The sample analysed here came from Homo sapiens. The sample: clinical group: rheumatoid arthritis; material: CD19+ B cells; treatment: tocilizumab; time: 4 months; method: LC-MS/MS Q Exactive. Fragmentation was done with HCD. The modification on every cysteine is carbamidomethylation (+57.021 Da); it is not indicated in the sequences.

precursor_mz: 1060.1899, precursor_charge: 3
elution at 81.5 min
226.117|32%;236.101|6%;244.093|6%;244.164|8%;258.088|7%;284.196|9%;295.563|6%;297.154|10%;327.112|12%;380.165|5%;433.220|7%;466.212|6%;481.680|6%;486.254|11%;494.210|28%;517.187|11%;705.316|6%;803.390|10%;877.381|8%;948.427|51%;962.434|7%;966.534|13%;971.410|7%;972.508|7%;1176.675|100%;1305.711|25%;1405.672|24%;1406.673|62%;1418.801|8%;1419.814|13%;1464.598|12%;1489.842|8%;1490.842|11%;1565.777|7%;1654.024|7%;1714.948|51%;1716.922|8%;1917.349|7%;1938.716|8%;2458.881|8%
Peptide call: NQHNPGASAAPCCVPQALEPLPIVYYVGR
Probability correct: 90%
Modifications: only the fixed ones
Formula: C140H216N40O41S2
Calculated monoisotopic mass: 3177.5488 Da
From protein: Transforming growth factor beta-1 proprotein (TGFB1, P01137)
Location: 344-372
Measured neutral mass: 3177.548 Da
Stretches of unproven order: N1-H3, P5-A9, P11-V14, P15-Q16, P20-L21, P22-R29
Assignments: y8 = 966.53 | y10 = 1176.68 | y11 = 1305.71 | y12 = 1418.80 | y13 = 1489.84 | y15 = 1714.95 | b3 = 380.17 | b4 = 494.21 | b9 = 877.38 | b10 = 948.43 | b14 = 1464.60 | b10-NH3 2+ = 466.21 | internal PQ = 226.12 | internal PC = 258.09 | internal PQA = 297.15 | internal PCCV = 517.19 | y12 iso1 = 1419.81 | y13 iso1 = 1490.84